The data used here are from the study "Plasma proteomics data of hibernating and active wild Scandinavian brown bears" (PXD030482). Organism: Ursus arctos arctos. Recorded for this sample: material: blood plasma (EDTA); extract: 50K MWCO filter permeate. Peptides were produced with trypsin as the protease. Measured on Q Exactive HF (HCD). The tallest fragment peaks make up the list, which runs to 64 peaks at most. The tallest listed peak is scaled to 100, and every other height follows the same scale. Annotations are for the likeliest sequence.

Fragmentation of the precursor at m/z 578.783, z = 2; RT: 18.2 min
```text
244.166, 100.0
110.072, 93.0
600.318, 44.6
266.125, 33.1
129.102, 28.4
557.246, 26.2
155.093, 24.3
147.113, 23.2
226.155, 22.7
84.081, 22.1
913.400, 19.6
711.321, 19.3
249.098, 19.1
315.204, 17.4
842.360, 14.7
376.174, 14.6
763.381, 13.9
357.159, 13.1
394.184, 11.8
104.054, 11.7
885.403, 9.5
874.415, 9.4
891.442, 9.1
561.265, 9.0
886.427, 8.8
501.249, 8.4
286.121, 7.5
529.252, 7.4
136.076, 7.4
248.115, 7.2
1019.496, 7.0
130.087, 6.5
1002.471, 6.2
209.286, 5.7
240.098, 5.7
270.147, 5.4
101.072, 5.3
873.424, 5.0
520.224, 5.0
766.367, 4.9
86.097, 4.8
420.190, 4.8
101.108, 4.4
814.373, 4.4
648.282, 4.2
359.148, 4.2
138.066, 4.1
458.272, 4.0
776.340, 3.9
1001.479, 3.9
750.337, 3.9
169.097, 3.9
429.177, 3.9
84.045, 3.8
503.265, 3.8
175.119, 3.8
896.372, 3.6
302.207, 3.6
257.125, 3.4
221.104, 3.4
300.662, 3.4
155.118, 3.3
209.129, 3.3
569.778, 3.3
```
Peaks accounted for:
Q-NH3 immonium 84.05
K-NH3 immonium 84.08
Q immonium 101.07
K immonium 101.11
M immonium 104.05
H immonium 110.07
y1-H2O 129.10
y1-NH3 130.09
Y immonium 136.08
y1 147.11
int AP 169.10
y2-H2O 226.16
y2 244.17
b2-H2O 248.12
b2-NH3 249.10
int QQ 257.13
b2 266.13
int PGM 286.12
y6(2+) 300.66
y3 315.20
int PGMA 357.16
b3-H2O 376.17
b3 394.18
int QQY 420.19
y5 503.27
a4 529.25
b4 557.25
precursor-H2O(2+) 569.78
y6 600.32
b6 711.32
y7 763.38
a7 814.37
b7 842.36
y8-NH3 874.42
a8 885.40
y8 891.44
b8-NH3 896.37
b8 913.40
y9-NH3 1002.47
y9 1019.50
Proposed peptide: HQQYPGMAPK
Confidence: confident
Modified residues: none; Cleavages seen: 9 of 9; Measured neutral mass: 1155.551 Da; Peptide ends: one end was not made by the enzyme; Order taken from the database: none